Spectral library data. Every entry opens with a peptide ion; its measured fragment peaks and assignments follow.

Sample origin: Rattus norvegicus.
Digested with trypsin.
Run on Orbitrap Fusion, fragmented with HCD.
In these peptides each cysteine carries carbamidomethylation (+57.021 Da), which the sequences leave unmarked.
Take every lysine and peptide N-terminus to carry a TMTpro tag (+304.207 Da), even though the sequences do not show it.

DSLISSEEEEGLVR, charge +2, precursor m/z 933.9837
1711.841 = 76, 1709.834 = 55, 1706.823 = 67, 1705.823 = 31, 1694.823 = 15, 1693.823 = 12, 1692.824 = 10, 1688.803 = 11,
1637.794 = 11, 1562.752 = 10, 1480.695 = 10 b11+, 1447.726 = 88 y13+, 1360.694 = 12 y12+, 1294.632 = 12 b9+, 1247.610 = 27 y11+, 1165.588 = 12 b8+,
1134.525 = 50 y10+, 1047.495 = 16 y9+, 1036.547 = 16 b7+, 924.977 = 24 precursor-H2O++, 831.419 = 42 y7+, 820.472 = 13 b5+, 733.441 = 58 b4+, 705.445 = 9 a4+,
702.377 = 36 y6+, 620.357 = 69 b3+, 592.362 = 25 a3+, 573.335 = 45 y5+, 507.273 = 37 b2+, 444.292 = 100 y4+, 420.241 = 79 b1+, 305.214 = 9 whole tag,
274.187 = 9 y2+, 259.092 = 12 internal EE, 257.160 = 19 y2-NH3+, 241.082 = 10 internal EE-H2O, 233.180 = 10, 230.170 = 28, 175.119 = 71 y1+, 173.501 = 13
Probability correct: 99%

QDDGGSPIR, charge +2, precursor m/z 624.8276
1121.525 = 3, 1093.532 = 43, 1092.528 = 27, 1091.525 = 24, 1088.514 = 39, 1087.515 = 21, 1076.509 = 12, 1075.507 = 9,
1073.499 = 6, 1071.492 = 9, 1070.491 = 8, 1019.487 = 5, 864.402 = 18 b6+, 846.391 = 9 b6-H2O+, 836.408 = 6 a6+, 816.385 = 7 y8+,
777.370 = 7 b5+, 701.358 = 35 y7+, 663.327 = 17 b3+, 615.824 = 7 precursor-H2O++, 603.818 = 3, 586.331 = 100 y6+, 569.304 = 3 y6-NH3+, 548.300 = 13 b2+,
529.309 = 4 y5+, 472.288 = 4 y4+, 433.273 = 8 b1+, 418.707 = 3, 385.256 = 8 y3+, 368.229 = 31 y3-NH3+, 360.678 = 3, 305.215 = 3 whole tag,
271.177 = 4 y2-NH3+, 230.170 = 7, 211.144 = 5 internal PI, 183.149 = 13 internal PI-CO, 175.119 = 31 y1+, 173.502 = 4, 173.497 = 5, 158.092 = 4 y1-NH3+
Probability correct: 99%

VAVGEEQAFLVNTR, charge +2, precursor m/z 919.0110
1681.892 = 53, 1680.891 = 37, 1676.875 = 41, 1675.879 = 23, 1433.736 = 54 y13+, 1362.699 = 21 y12+, 1263.633 = 39 y11+, 1133.611 = 34,
1088.591 = 13 b8+, 1077.566 = 19 y9+, 1048.521 = 15, 1020.527 = 41, 948.526 = 31 y8+, 869.989 = 17, 862.506 = 14, 792.416 = 23,
760.451 = 19 b5+, 678.374 = 14, 635.839 = 19, 588.404 = 26, 584.307 = 18, 574.388 = 29 b3+, 548.372 = 32, 544.799 = 21,
475.320 = 90 b2+, 451.320 = 30, 446.246 = 23, 420.241 = 22, 410.709 = 18, 404.283 = 100 b1+, 396.712 = 33, 376.288 = 46 a1+,
327.130 = 20, 305.214 = 53 whole tag, 251.150 = 14, 233.180 = 15, 230.170 = 44, 223.155 = 15, 175.119 = 30 y1+, 173.498 = 53
Probability correct: 99%